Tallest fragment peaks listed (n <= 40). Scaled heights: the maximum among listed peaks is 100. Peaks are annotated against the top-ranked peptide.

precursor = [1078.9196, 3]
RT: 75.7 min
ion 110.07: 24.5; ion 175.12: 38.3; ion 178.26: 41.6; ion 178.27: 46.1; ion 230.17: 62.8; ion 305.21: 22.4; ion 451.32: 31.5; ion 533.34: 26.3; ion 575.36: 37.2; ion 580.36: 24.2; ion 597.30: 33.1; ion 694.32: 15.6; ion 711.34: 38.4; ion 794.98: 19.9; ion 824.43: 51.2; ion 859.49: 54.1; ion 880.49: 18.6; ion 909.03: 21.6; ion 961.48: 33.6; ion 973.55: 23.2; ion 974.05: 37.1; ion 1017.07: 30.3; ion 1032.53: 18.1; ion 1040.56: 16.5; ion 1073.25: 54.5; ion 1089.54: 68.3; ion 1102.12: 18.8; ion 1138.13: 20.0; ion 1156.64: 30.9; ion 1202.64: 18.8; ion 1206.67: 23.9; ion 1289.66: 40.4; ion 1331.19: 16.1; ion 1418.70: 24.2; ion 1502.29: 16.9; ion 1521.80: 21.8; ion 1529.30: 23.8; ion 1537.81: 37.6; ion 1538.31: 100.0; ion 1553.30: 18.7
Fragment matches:
Imm-H: 110.07
y1: 175.12
intact tag: 305.21
b2: 575.36
y5: 597.30
y6-NH3: 694.32
y6: 711.34
b9++: 794.98
y7: 824.43
b10++: 859.49
b11++: 909.03
y8: 961.48
b12++: 973.55
b12++ iso1: 974.05
b13++: 1017.07
y9: 1032.53
prec-NH3+++: 1073.25
y10: 1089.54
b15++: 1102.12
b8: 1156.64
y11: 1202.64
y12: 1289.66
y13: 1418.70
b23-H2O++: 1521.80
Shortlist:
1. [TMTpro]-NRPGNALEK[TMTpro]EVESIGAHLNAYSTR, secure
Mods: a TMTpro tag on the N-terminus and a TMTpro tag on K9; Chemical formula: C127[13C]14H230N38[15N]4O44; Calculated mass: 3233.7402 Da; Share of listed intensity explained: 60%; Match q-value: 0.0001; Protein's organism: Mus musculus; Neutral mass: 3233.737 Da

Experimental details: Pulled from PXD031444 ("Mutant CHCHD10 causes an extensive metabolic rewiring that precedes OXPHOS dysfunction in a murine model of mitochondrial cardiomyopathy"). Species of origin: Mus musculus. The sample: material: heart. Digestion of the proteins employed trypsin. Peptides were fragmented with HCD and the spectra were recorded on Orbitrap Fusion Lumos.